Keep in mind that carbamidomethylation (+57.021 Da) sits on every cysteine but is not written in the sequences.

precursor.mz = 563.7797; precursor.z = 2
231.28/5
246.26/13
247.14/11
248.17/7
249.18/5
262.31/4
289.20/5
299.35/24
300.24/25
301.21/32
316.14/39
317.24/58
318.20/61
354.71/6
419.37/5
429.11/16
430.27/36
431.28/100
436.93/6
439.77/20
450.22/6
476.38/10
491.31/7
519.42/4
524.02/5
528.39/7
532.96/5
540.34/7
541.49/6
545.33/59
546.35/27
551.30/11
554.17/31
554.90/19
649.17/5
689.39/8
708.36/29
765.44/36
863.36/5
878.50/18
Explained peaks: 708.36 -> y6; 354.71 -> y6^2; 765.44 -> y7; 878.50 -> y8; 439.77 -> y8^2; 419.37 -> b4; 231.28 -> b2-18; 554.90 -> p-18^2
Top hit: FTLGPSYEGR, very likely
PTMs: none; Formula: C51H75N13O16; Monoisotopic mass: 1125.5455 Da; Mass error: -0.6 ppm; Intensity explained: 18%; Bonds covered: 3 of 9; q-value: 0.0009; Observed mass: 1125.545 Da; Order taken from the database: F1-T2, P5-R10

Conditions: Sample species: Verticillium longisporum. Supernatant proteins precipitated with TCA/acetone, separated by 12% SDS-PAGE, lanes cut into ten slices, in-gel trypsin digestion; C18 PepMap nano-LC with LTQ Velos Pro MS/MS; Proteome Discoverer Sequest/Mascot search, spectral counting. The sample: strain: Vl43; material: culture supernatant (exoproteome); medium: simulated xylem medium; time: 4 days in test medium after 4 days pre-culture. The sample was digested using trypsin. Acquisition details: instrument LTQ Orbitrap Velos, fragmentation CID. Fragment masses are of low resolution, good to about 0.5 m/z.